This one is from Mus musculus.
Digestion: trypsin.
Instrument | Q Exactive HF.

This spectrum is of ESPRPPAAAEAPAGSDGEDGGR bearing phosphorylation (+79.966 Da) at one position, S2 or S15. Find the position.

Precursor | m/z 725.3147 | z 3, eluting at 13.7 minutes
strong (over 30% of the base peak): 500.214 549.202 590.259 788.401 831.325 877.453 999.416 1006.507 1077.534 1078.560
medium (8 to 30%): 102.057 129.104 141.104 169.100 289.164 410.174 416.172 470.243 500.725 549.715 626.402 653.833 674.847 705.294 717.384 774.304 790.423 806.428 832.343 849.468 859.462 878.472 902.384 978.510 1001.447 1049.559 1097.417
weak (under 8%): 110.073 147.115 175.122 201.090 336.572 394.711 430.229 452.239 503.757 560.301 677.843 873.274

y11 2+ at 549.202, b10 at 1006.507 and b11 at 1077.534: consistent with S15, not with S2. S15 is the site: ESPRPPAAAEAPAGS[Phospho]DGEDGGR.

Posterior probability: 0.99
Fragment annotation:
| m/z | ion |
|---|---|
| 999.42 | y11-H3PO4 |
| 1006.51 | b10 |
| 549.20 | y11 2+ |
| 1077.53 | b11 |
| 500.21 | y11-H3PO4 2+ |
| 831.33 | y9-H3PO4 |
| 590.26 | y6 |
| 788.40 | b8-H2O |
| 877.45 | b9 |
| 289.16 | y3 |
| 902.38 | y10-H3PO4 |
| 717.38 | b7-H2O |
| 1097.42 | y11 |
| 806.43 | b8 |
| 859.46 | b9-H2O |
| 169.10 | internal PA |
| 102.06 | a1 |
| 705.29 | y7 |
| 978.51 | a10 |
| 774.30 | y8-H3PO4 |
| 849.47 | a9 |
| 470.24 | b4 |
| 141.10 | internal PA-CO |
| 416.17 | y9-H3PO4 2+ |
| 503.76 | b10 2+ |
| 452.24 | b4-H2O |
| 430.23 | b9-H2O 2+ |
| 201.09 | internal AE |
| 175.12 | y1 |
| 394.71 | b8-H2O 2+ |